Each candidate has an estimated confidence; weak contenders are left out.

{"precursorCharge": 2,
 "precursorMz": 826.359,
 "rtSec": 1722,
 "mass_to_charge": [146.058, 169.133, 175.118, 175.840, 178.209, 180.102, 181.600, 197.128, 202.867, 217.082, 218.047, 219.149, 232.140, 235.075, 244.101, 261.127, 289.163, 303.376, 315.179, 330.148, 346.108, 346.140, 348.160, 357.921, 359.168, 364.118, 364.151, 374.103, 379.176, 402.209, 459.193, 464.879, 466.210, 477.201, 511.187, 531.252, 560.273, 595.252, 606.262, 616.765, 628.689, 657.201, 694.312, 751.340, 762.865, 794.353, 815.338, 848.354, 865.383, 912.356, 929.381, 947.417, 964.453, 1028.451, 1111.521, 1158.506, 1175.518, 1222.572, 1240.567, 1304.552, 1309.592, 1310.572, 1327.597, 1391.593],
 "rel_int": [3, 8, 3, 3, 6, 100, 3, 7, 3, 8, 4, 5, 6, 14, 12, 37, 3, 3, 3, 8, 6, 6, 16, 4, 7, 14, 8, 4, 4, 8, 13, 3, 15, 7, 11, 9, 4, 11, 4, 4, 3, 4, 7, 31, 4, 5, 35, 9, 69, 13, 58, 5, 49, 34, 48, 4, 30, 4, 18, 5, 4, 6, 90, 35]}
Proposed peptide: IM[+15.9949]SEFVNGYESM[+15.9949]GR (confidence 99%)
Molecular formula: C69H106N18O25S2
Calculated monoisotopic mass: 1650.7018 Da
Taxon: Flavobacterium johnsoniae
Precursor neutral mass: 1650.703 Da
Stretches of unproven order: I1-M2, G8-Y9
Labelled peaks:
1327.597  y12-CH4SO
865.383  y8-CH4SO
929.381  y8
964.453  y9-CH4SO
1111.521  y10-CH4SO
261.127  b2
1391.593  y12
815.338  y7
1028.451  y9
751.340  y7-CH4SO
1175.518  y10
1240.567  y11-CH4SO
348.160  b3
466.210  y4
364.118  internal M[+15.9949]SE
912.356  y8-NH3
459.193  b4-H2O
511.187  internal M[+15.9949]SEF
595.252  y5
531.252  y5-CH4SO
330.148  b3-H2O
364.151  internal SEF
402.209  y4-CH4SO
694.312  y6-CH4SO
197.128  b2-CH4SO
477.201  b4
346.140  internal SEF-H2O
232.140  y2
346.108  internal M[+15.9949]SE-H2O
1304.552  y11
379.176  y3
560.273  b5-CH4SO
606.262  b5-H2O
175.118  y1
315.179  y3-CH4SO

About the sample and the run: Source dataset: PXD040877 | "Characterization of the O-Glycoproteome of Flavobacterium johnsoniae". The sample originates from Flavobacterium johnsoniae UW101. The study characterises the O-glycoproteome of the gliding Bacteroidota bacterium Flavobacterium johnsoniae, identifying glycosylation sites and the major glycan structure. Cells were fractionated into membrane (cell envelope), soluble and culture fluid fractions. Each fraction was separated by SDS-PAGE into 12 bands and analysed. Experimental condition: strain: UW101; extract: SDS-PAGE gel bands, trypsin digest. The protease used was trypsin. Instrument used: Orbitrap Fusion Lumos.